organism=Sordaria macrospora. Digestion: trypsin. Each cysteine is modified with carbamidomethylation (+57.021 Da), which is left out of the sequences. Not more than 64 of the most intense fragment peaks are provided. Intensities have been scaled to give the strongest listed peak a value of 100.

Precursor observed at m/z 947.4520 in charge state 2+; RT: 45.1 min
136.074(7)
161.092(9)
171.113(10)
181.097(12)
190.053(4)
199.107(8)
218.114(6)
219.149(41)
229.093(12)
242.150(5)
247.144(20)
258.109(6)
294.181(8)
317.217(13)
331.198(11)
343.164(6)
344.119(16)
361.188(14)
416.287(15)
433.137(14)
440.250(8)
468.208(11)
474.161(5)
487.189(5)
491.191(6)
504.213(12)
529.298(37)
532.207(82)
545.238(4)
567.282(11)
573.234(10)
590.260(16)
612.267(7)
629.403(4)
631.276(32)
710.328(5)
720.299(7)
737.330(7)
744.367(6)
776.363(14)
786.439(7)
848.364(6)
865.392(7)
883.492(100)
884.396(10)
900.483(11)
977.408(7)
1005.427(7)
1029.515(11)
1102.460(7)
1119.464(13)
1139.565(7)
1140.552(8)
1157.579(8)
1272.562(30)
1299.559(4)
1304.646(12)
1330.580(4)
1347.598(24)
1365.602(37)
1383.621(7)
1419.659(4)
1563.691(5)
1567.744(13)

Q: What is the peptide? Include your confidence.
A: FVNNDFQENKEPTIGAA
Est. probability: 99%

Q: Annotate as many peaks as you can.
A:
  161.09 y2+
  218.11 y3+
  219.15 a2+
  242.15 int(IGA)
  247.14 b2+
  331.20 y4+
  344.12 int(NND)
  361.19 b3+
  440.25 int(PTIGA)
  491.19 int(NNDF)
  529.30 y6+
  573.23 b5-NH3+
  590.26 b5+
  710.33 y13++
  720.30 b6-NH3+
  737.33 b6+
  786.44 y8+
  848.36 b7-NH3+
  865.39 b7+
  900.48 y9+
  977.41 b8-NH3+
  1029.52 y10+
  1139.57 y11-H2O+
  1140.55 y11-NH3+
  1157.58 y11+
  1304.65 y12+
  1347.60 b11-H2O+
  1365.60 b11+
  1419.66 y13+
  1563.69 b13+

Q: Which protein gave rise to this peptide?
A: Vacuolar protein sorting-associated protein 21 (SMACR_02172, A0A8S8ZRD8), residues 32 to 48.